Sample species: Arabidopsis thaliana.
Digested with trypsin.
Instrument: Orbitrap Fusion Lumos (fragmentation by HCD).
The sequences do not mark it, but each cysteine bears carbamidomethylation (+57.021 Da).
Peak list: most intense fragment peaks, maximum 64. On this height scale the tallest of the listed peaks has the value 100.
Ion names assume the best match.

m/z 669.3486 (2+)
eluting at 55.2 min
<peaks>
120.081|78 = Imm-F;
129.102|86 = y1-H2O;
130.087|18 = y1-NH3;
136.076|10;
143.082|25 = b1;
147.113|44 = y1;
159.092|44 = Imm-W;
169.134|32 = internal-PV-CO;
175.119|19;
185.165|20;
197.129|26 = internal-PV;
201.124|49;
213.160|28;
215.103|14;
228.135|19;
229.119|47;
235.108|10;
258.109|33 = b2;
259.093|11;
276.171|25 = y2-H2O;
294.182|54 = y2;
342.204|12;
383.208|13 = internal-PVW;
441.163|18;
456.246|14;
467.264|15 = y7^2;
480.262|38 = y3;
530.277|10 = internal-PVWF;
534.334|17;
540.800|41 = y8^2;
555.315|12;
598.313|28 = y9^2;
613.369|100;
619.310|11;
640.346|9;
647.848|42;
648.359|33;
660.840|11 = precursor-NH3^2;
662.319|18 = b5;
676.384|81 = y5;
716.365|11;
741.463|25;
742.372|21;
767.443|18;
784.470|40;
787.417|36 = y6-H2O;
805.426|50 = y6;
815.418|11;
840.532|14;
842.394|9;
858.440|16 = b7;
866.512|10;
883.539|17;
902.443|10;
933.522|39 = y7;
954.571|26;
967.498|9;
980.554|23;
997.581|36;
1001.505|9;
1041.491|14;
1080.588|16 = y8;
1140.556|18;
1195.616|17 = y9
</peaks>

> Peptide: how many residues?
The peptide has 10 residues.

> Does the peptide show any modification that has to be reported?
Yes (carbamylation on the N-terminus).

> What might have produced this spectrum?
[Carbamyl]-VDFKEPVWFK
ID confidence: very likely, 90%
Alternative assignments: nothing close

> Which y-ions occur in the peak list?
y1, y2, y3, y5, y6, y7, y8 and y9.

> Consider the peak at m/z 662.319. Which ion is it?
The ion b5 accounts for m/z 662.319: the first 5 residues (VDFKE), charge 1+.